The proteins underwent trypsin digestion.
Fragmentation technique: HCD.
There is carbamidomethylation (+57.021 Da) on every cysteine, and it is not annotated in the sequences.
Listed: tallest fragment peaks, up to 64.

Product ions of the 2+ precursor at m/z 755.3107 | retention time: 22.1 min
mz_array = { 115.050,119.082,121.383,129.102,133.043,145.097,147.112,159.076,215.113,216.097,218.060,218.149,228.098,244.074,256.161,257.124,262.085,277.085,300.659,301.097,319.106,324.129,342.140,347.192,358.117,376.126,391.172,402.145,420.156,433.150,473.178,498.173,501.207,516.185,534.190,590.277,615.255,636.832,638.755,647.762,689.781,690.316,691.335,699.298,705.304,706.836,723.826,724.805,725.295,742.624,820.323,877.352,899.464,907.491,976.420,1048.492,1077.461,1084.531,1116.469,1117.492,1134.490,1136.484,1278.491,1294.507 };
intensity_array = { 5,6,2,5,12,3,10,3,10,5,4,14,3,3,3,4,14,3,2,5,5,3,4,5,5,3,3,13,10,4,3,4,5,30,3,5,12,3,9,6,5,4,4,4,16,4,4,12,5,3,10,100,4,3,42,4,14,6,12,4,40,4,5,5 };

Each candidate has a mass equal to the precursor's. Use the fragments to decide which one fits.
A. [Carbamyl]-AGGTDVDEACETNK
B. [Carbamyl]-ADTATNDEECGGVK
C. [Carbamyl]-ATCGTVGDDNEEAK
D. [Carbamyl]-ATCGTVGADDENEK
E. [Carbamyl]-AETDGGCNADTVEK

C. Totals of matched b and y ions: 2 for A, 2 for B, 16 for C, 13 for D and 2 for E.

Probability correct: 99%
Labelled peaks:
- 115.050: b1
- 129.102: y1-H2O
- 133.043: immonium C(cam)
- 147.112: y1
- 159.076: GT internal
- 216.097: b2
- 218.060: CG internal
- 218.149: y2
- 244.074: TC-H2O internal
- 262.085: TC internal
- 301.097: TCG-H2O internal
- 319.106: TCG internal
- 347.192: y3
- 358.117: b3-H2O
- 376.126: b3
- 420.156: TCGT internal
- 433.150: b4
- 516.185: b5-H2O
- 590.277: y5
- 615.255: b6-H2O
- 638.755: y12-H2O++
- 647.762: y12++
- 689.781: y13-NH3++
- 705.304: y6
- 820.323: y7
- 877.352: y8
- 976.420: y9
- 1077.461: y10
- 1116.469: y11-H2O
- 1134.490: y11
- 1294.507: y12